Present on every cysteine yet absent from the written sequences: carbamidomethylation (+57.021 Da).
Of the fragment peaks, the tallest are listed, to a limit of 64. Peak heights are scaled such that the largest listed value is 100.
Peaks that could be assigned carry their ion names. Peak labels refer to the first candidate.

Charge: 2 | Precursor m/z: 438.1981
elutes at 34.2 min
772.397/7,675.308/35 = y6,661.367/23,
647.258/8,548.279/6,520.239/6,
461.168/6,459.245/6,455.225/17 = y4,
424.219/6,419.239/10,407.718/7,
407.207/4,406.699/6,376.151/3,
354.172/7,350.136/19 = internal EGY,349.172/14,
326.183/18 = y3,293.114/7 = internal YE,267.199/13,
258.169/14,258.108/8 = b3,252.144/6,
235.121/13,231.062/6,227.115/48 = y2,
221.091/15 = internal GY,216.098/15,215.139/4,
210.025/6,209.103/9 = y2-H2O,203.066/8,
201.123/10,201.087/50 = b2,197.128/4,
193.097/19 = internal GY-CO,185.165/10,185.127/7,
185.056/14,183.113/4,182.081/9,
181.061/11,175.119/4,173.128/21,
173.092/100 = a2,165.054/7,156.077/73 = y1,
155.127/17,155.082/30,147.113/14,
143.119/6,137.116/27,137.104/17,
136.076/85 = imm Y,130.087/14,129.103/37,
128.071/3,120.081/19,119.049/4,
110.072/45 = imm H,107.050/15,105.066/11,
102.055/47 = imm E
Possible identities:
* AEGYEVAH [99%]
PTMs: none
Molecular formula: C38H54N10O14
Calculated mass: 874.3821 Da
Precursor mass error: -0.5 ppm
Backbone bonds with an ion: 6 of 7
Species: Homo sapiens
Measured neutral mass: 874.382 Da

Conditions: organism=Homo sapiens. Sample conditions: material: formalin-fixed paraffin-embedded tumor tissue; clinical group: diffuse large B-cell lymphoma; mixed: patient tumor and super-SILAC cell line standard; extract: tryptic peptides, strong anion exchange fractionation. Acquired with HCD fragmentation.